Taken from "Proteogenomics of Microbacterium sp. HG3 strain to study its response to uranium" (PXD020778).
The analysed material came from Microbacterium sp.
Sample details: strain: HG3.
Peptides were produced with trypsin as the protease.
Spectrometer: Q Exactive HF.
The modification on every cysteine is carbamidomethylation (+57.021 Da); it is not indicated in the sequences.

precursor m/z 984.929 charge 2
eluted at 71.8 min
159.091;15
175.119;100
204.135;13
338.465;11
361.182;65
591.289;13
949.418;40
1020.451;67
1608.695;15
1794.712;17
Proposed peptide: YDGDGRLQDWWTDADR
Chance of being right: 0.60
Marked peaks: [(159.091, "immonium W"), (175.119, "y1"), (361.182, "y3"), (949.418, "y7"), (1020.451, "b9"), (1608.695, "b13"), (1794.712, "b15")]